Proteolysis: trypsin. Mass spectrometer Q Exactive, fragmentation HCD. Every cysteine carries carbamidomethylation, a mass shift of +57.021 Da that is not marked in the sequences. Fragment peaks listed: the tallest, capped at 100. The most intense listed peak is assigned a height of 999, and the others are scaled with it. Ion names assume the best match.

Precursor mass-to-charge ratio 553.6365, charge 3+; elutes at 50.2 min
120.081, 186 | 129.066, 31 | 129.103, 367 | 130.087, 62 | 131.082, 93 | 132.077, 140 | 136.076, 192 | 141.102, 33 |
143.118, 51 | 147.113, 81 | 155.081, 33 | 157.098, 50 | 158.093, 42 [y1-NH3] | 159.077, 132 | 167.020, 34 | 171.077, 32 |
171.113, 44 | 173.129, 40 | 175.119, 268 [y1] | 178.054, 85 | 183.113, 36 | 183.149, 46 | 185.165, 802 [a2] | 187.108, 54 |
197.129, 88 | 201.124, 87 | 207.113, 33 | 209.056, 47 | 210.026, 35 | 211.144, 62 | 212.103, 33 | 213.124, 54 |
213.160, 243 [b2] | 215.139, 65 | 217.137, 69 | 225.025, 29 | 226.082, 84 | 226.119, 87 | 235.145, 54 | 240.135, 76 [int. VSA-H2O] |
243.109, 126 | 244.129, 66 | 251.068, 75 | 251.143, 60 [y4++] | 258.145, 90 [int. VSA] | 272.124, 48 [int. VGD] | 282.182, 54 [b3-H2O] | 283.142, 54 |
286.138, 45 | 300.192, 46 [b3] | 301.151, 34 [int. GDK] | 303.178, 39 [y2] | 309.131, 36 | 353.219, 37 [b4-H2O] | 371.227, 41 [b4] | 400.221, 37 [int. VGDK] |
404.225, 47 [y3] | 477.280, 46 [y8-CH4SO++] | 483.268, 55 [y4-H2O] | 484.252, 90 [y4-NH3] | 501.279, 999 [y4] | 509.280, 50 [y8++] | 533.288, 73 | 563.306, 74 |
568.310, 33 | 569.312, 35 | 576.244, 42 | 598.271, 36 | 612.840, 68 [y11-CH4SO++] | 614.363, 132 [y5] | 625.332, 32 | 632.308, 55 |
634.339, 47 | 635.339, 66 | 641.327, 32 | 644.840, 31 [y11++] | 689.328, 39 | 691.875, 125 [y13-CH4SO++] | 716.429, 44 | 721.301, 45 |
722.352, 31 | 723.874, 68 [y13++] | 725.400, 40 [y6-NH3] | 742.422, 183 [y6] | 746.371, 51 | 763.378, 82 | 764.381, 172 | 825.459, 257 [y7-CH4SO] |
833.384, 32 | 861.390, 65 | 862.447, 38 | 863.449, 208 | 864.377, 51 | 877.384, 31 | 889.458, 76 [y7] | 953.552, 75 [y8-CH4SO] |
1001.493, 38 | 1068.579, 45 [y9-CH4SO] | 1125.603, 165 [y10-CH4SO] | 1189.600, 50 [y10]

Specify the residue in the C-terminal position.
R, arginine.

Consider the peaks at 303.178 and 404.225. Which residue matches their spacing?
Spacing 101.047 -> threonine (T), residue mass 101.048.

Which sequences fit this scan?
LVSAVGDKM(ox)QIPTQR
Confidence in the match: very strong, 99%

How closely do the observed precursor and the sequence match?
Theory gives m/z 553.6347; the error is then +3.3 ppm.

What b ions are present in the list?
b2, b3 and b4.

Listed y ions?
y1, y2, y3, y4, y5, y6, y7, y8, y10, y11 and y13.

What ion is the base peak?
m/z 501.279 is due to y4, that is, the last 4 residues (PTQR), charge 1+.